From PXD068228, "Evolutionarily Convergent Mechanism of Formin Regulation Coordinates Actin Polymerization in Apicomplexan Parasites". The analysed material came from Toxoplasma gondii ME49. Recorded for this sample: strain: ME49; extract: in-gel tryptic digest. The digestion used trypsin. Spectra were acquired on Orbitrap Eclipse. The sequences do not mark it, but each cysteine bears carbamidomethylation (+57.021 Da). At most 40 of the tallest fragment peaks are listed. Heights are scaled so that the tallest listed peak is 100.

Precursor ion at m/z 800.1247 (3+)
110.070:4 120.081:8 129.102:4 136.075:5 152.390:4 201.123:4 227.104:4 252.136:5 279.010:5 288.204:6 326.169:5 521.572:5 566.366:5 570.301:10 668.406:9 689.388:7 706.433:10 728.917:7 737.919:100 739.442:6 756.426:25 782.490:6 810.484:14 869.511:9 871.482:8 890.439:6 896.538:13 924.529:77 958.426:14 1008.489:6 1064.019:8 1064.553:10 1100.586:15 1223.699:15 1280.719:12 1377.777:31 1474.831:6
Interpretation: RLVEAVAANPPGPGTVIPLEELR - 90%
Calculated mass: 2397.3380 Da
Mass error: +5.9 ppm
Intensity explained: 72%
Bond coverage: 10 of 22
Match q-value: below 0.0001
Protein match: Rhoptry neck protein RON5 (RON5, S8ERS3)
Position in protein: 447-469
Species: Toxoplasma gondii
Precursor neutral mass: 2397.352 Da
Peak labels: internal TV (201.123), internal PPG (252.136), y(2) (288.204), b(6) (668.406), y(13)++ (689.388), y(14)-H2O++ (728.917), y(14)++ (737.919), b(7) (739.442), y(6) (756.426), a(8) (782.490), b(8) (810.484), y(7) (869.511), a(9) (896.538), b(9) (924.529), y(11) (1223.699), y(12) (1280.719), y(13) (1377.777), y(14) (1474.831)